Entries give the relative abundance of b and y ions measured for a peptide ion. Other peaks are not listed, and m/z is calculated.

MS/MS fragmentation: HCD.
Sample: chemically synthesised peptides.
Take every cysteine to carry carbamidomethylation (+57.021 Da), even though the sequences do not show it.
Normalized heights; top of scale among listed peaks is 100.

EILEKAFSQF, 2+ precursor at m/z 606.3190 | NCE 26
<166.0863, 89> y1, <243.1339, 98> b2, <294.1448, 21> y2, <356.2180, 12> b3, <381.1768, 24> y3, <416.2342, 3> b7++, <459.7502, 3> b8++, <485.2606, 25> b4
<523.7795, 5> b9++, <528.2453, 8> y4, <541.7977, 2> y9++, <599.2824, 6> y5, <613.3555, 3> b5, <684.3926, 9> b6, <727.3774, 34> y6, <831.4611, 17> b7
<856.4199, 49> y7, <918.4931, 11> b8, <969.5040, 100> y8, <1046.5516, 13> b9, <1082.5880, 1> y9

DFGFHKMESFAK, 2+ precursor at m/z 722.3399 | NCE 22
<147.1128, 12> y1, <218.1499, 8> y2, <263.1026, 5> b2, <320.1241, 10> b3, <452.2504, 10> y4, <489.2473, 12> y8++, <562.7815, 4> y9++, <591.2922, 33> y10++
<604.2514, 11> b5, <649.2872, 12> b11++, <664.8264, 100> y11++, <712.3334, 18> y6, <732.3464, 8> b6, <840.4284, 15> y7, <977.4873, 15> y8, <992.4294, 12> b8
<1181.5771, 7> y10, <1226.5299, 6> b10, <1297.5670, 13> b11

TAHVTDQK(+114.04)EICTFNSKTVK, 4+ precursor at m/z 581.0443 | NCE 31
<147.1128, 65> y1, <173.0921, 22> b2, <246.1812, 12> y2, <281.6816, 6> y5++, <310.1510, 100> b3, <313.1506, 12> b6++, <338.7030, 8> y6++, <347.2289, 33> y3
<377.1799, 6> b7++, <409.2194, 61> b4, <412.2372, 9> y7++, <413.2106, 6> b10+++, <462.7611, 12> y8++, <475.3239, 12> y4, <498.2489, 12> b8++, <510.2671, 24> b5
<542.7764, 60> y9++, <562.3559, 34> y5, <562.7702, 21> b9++, <587.2738, 8> b14+++, <599.3184, 44> y10++, <619.3122, 10> b10++, <625.2940, 61> b6, <663.8397, 36> y11++
<676.3988, 93> y6, <699.3275, 14> b11++, <753.3526, 45> b7, <784.9087, 21> y12++, <823.4672, 43> y7, <924.5149, 49> y8, <1084.5455, 39> y9

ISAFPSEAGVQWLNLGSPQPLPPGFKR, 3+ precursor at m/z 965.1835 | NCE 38
<175.1190, 36> y1, <201.1234, 29> b2, <272.1605, 17> b3, <302.6819, 4> y5++, <303.2139, 4> y2, <351.2083, 11> y6++, <419.2289, 4> b4, <450.2823, 2> y3
<507.3038, 6> y4, <604.3566, 23> y5, <701.4093, 100> y6, <814.4934, 4> y7, <911.5461, 45> y8, <959.4833, 2> b10, <1039.6047, 4> y9, <1136.6575, 30> y10
<1223.6896, 5> y11, <1280.7109, 17> y12, <1393.7950, 5> y13, <1507.8380, 10> y14, <1620.9220, 4> y15, <1807.0013, 2> y16

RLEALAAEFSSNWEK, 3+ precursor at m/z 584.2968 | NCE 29
<147.1128, 10> y1, <276.1554, 4> y2, <327.7003, 13> b6++, <427.7402, 4> b8++, <449.2087, 16> y7++, <462.2347, 6> y3, <470.2722, 19> b4, <576.2776, 9> y4
<583.3562, 45> b5, <654.3933, 100> b6, <663.3097, 30> y5, <725.4304, 71> b7, <750.3417, 83> y6, <854.4730, 97> b8, <897.4101, 66> y7, <1001.5414, 4> b9
<1026.4528, 19> y8, <1097.4899, 5> y9

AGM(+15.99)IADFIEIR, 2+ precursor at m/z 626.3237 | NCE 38
<129.0659, 4> b2, <175.1190, 34> y1, <276.1013, 100> b3, <288.2030, 66> y2, <339.2027, 1> y5++, <389.1853, 5> b4, <417.2456, 16> y3, <432.2347, 3> y7++
<460.2224, 2> b5, <530.3297, 12> y4, <677.3981, 52> y5, <792.4250, 40> y6, <863.4622, 75> y7, <976.5462, 33> y8